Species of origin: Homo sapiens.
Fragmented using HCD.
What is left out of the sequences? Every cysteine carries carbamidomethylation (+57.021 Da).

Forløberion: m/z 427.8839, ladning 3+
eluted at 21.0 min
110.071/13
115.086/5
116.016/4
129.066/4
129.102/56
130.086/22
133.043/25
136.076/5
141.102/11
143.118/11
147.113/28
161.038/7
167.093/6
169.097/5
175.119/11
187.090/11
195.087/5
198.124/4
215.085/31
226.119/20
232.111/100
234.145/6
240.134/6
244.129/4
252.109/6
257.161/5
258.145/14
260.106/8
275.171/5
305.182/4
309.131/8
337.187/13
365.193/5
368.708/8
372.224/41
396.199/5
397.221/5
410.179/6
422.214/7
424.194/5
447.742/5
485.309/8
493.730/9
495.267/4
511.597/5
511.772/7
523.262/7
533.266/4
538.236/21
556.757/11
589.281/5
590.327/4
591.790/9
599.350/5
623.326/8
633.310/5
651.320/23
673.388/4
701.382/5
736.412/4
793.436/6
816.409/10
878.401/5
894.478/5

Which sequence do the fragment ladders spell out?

The precursor at m/z 427.8839, charge 3+, has a neutral mass of 1280.630 Da.

y ions: C-terminus first, starting mass water plus a proton (19.018):
y1 147.113: +128.095 = K
y2 275.171: +128.058 = Q
y3 372.224: +97.053 = P
y4 485.309: +113.085 = L/I
y5 599.350: +114.041 = N
y6 736.412: +137.062 = H
y7 793.436: +57.024 = G
y8 894.478: +101.042 = T
Mass difference, last y ion to MH+: 387.16 = a gap (residues unknown)

That gives <387.16>TGHNLPQK; these steps do not settle the rest. L = Leu or Ile.

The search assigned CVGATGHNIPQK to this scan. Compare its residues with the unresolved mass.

387.16 = C(+57.02)VGA (calculated 387.158)
Its calculated mass is 1280.630 Da, and the precursor gives 1280.630.

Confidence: almost certain
Peak assignments:
imm(H)	110.07
int GA	129.07
y1-H2O	129.10
y1-NH3	130.09
a1	133.04
y1	147.11
int GH-CO	167.09
int GH	195.09
int PQ-CO	198.12
int PQ	226.12
a2	232.11
int HN	252.11
y2-H2O	257.16
y2-NH3	258.15
b2	260.11
y2	275.17
int GHN	309.13
int HNI	365.19
y6^2	368.71
y3	372.22
y7^2	397.22
int TGHN	410.18
int GHNI	422.21
y8^2	447.74
y4	485.31
y10^2	511.77
y5	599.35
y6	736.41
y7	793.44
y8	894.48